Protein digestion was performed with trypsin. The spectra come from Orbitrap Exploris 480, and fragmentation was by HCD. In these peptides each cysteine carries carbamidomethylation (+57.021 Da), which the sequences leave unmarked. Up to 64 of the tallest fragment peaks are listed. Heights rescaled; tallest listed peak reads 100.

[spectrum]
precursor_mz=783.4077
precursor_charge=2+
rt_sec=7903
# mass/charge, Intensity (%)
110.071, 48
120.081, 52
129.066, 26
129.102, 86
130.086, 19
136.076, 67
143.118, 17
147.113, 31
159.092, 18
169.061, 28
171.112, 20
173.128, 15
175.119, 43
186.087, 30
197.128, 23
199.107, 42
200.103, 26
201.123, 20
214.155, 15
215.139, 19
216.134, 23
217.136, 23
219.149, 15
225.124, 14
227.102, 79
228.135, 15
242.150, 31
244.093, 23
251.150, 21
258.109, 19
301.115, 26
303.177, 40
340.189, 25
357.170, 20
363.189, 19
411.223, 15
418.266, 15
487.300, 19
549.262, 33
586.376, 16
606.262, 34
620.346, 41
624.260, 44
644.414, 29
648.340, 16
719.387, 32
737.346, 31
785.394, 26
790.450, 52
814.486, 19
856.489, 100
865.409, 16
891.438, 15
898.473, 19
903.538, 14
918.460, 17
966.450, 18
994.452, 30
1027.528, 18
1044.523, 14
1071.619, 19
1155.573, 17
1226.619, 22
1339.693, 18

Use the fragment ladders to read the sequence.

The precursor m/z of 783.4077 at charge 2+ translates to a neutral mass of 1564.801 Da.

The y series is read from the C-terminus and starts from water plus a proton (19.018):
y1 147.113: +128.095 = K
y3 363.189: +216.076 = a gap that could be D + T, or E + S
y4 549.262: +186.073 = W
y5 648.340: +99.078 = V
y6 785.394: +137.054 = H
y7 898.473: +113.079 = L/I
y8 1027.528: +129.055 = E
y9 1155.573: +128.045 = Q
y10 1226.619: +71.046 = A
y11 1339.693: +113.074 = L/I
Whole peptide (MH+) minus the last y ion: 226.12 = a gap that could be E + P

Reading the b ions from the N-terminus, with a proton (1.007) as the start:
b2 227.102: +226.095 = a gap that could be E + P
b3 340.189: +113.087 = L/I
b4 411.223: +71.034 = A
b? 918.460: +507.237 = a gap, left open

These steps get as far as {226.095}LAQELHVW{216.076}K, leaving the gaps open. Mass does not tell L from I, so L stands for either.

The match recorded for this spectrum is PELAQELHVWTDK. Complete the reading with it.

226.095 = PE (calculated 226.095)
216.076 = TD (calculated 216.075)
Total: 1564.789 Da calculated, 1564.801 Da from the precursor.

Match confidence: 90%
Annotation:
- y1-H2O, 129.10
- b2, 227.10
- imm. H, 110.07
- a2, 199.11
- y4, 549.26
- y1, 147.11
- y6, 785.39
- b3, 340.19
- y10, 1226.62
- y7, 898.47
- y3, 363.19
- y1-NH3, 130.09
- y8, 1027.53
- imm. W, 159.09
- y11, 1339.69
- y9, 1155.57
- b8, 918.46
- y5, 648.34
- b4, 411.22